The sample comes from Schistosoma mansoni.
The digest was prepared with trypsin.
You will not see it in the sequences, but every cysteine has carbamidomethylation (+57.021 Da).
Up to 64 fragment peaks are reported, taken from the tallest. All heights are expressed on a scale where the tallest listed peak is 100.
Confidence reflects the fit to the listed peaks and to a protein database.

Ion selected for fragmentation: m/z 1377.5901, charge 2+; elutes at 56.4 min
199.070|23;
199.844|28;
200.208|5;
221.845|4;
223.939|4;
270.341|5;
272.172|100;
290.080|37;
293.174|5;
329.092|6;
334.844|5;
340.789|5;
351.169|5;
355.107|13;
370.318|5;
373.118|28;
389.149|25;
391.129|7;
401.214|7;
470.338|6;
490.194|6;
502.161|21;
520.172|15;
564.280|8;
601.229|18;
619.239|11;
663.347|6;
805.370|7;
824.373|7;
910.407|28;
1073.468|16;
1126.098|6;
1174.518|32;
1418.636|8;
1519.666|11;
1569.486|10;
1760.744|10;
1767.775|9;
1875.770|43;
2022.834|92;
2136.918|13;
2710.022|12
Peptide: ETCEVIFDNETNQTYSCVYEPR (prob. 0.99)
Molecular formula: C116H172N30O44S2 | Matched intensity: 73% | Backbone bonds with an ion: 13 of 21
Peak identities:
199.070|23 unassigned;
199.844|28 unassigned;
200.208|5 unassigned;
221.845|4 unassigned;
223.939|4 unassigned;
270.341|5 unassigned;
272.172|100 y2;
290.080|37 CE internal;
293.174|5 unassigned;
329.092|6 unassigned;
334.844|5 unassigned;
340.789|5 unassigned;
351.169|5 unassigned;
355.107|13 unassigned;
370.318|5 unassigned;
373.118|28 b3-H2O;
389.149|25 CEV internal;
391.129|7 b3;
401.214|7 y3;
470.338|6 unassigned;
490.194|6 TCEV internal;
502.161|21 b4-H2O;
520.172|15 b4;
564.280|8 y4;
601.229|18 b5-H2O;
619.239|11 b5;
663.347|6 y5;
805.370|7 y6-H2O;
824.373|7 unassigned;
910.407|28 y7;
1073.468|16 y8;
1126.098|6 unassigned;
1174.518|32 y9;
1418.636|8 unassigned;
1519.666|11 unassigned;
1569.486|10 unassigned;
1760.744|10 y14;
1767.775|9 unassigned;
1875.770|43 y15;
2022.834|92 y16;
2136.918|13 unassigned;
2710.022|12 unassigned